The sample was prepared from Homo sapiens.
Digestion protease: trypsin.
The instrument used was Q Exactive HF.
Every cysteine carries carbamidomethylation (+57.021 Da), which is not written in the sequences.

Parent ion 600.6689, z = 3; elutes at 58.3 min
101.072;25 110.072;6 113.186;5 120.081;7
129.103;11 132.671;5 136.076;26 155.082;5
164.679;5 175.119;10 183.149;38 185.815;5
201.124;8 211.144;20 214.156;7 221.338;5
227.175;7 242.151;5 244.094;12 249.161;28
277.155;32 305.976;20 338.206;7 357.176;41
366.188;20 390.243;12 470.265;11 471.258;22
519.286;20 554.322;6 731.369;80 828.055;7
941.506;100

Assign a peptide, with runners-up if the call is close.
LDQLIYIPLPDEKSR (secure)

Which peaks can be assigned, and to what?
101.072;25 [imm(Q)] 110.072;6 [n/a] 113.186;5 [n/a] 120.081;7 [n/a]
129.103;11 [n/a] 132.671;5 [n/a] 136.076;26 [imm(Y)] 155.082;5 [n/a]
164.679;5 [n/a] 175.119;10 [y1] 183.149;38 [int. IP-CO] 185.815;5 [n/a]
201.124;8 [a2] 211.144;20 [int. IP] 214.156;7 [int. QL-CO] 221.338;5 [n/a]
227.175;7 [int. LI] 242.151;5 [int. QL] 244.094;12 [int. DQ] 249.161;28 [int. IY-CO]
277.155;32 [int. IY] 305.976;20 [n/a] 338.206;7 [n/a] 357.176;41 [b3]
366.188;20 [y6^2+] 390.243;12 [y3] 470.265;11 [b4] 471.258;22 [y8^2+]
519.286;20 [y4] 554.322;6 [n/a] 731.369;80 [y6] 828.055;7 [n/a]
941.506;100 [y8]